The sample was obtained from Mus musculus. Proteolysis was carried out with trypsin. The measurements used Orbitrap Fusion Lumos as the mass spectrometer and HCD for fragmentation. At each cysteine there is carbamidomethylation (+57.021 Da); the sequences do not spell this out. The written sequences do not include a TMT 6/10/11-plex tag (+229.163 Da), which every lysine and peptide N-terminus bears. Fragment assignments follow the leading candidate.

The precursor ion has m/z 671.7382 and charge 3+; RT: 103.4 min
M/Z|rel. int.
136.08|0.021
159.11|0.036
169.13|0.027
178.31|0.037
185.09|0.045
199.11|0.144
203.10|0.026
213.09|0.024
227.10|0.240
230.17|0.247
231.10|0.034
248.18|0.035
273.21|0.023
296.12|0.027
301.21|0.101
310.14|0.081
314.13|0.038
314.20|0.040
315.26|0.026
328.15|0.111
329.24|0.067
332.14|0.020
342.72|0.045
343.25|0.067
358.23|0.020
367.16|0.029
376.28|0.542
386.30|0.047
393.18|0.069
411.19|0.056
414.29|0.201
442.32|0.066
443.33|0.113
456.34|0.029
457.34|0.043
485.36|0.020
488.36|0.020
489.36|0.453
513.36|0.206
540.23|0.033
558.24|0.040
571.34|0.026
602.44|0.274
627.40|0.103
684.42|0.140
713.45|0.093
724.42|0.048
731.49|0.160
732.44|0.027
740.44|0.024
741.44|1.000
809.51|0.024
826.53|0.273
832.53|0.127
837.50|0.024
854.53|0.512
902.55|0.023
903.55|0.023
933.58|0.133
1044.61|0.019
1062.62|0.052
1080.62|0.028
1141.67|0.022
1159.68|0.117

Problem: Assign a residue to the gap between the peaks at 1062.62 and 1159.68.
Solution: For a gap of 97.06, the match is proline (P), with residue mass 97.05.

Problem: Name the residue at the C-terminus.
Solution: It is lysine (K).

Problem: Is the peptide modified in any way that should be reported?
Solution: No.

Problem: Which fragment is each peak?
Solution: 185.09 int. TT-18, 199.11 int. PE-28, 203.10 int. TT, 213.09 int. ET-18, 227.10 int. PE, 230.17 cleaved tag, 231.10 int. ET, 273.21 a1, 301.21 b1, 310.14 int. PET-18, 314.13 int. ETT-18, 328.15 int. PET, 332.14 int. ETT, 376.28 y1, 386.30 a2, 414.29 b2, 485.36 a3, 489.36 y2, 513.36 b3, 558.24 int. PETTE, 571.34 y8-18(2+), 602.44 y3, 627.40 b4, 684.42 b5, 713.45 a6, 724.42 b6-17, 731.49 y4, 741.44 b6, 826.53 a7, 832.53 y5, 837.50 b7-17, 854.53 b7, 933.58 y6, 1044.61 y7-18, 1062.62 y7, 1080.62 b9, 1141.67 y8-18, 1159.68 y8

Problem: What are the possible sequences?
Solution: {"AIVNGGIPETTELLK": "99%"}